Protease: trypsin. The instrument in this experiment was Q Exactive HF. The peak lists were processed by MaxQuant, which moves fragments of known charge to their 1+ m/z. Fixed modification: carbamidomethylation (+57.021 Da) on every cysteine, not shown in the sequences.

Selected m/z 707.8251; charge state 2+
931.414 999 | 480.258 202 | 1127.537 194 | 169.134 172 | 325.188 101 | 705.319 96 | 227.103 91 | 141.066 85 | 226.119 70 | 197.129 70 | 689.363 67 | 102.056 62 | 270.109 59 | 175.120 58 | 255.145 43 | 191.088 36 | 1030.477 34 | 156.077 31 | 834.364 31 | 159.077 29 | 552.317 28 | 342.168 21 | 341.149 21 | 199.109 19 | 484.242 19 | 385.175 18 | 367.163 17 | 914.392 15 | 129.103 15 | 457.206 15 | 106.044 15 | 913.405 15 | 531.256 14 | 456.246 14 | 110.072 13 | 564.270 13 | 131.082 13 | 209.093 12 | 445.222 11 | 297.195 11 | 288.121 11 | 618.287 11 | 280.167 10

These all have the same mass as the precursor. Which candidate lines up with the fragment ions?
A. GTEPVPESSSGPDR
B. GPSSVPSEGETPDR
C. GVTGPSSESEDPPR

Best fit: A
Per candidate, the matched b and y ions number 13 for A, 1 for B and 2 for C.

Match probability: 0.99
Annotated peaks: 175.120 is y1; 531.256 is y5; 618.287 is y6; 705.319 is y7; 834.364 is y8; 931.414 is y9; 1030.477 is y10; 1127.537 is y11; 564.270 is y11(2+); 159.077 is b2; 288.121 is b3; 385.175 is b4; 484.242 is b5; 913.405 is y9-18; 914.392 is y9-17; 457.206 is y9-18(2+); 141.066 is b2-18; 270.109 is b3-18; 367.163 is b4-18; 131.082 is a2; 456.246 is a5; 169.134 is internal PV-28; 197.129 is internal PV; 199.109 is internal EP-28; 209.093 is internal EP-18; 227.103 is internal EP; 102.056 is imm E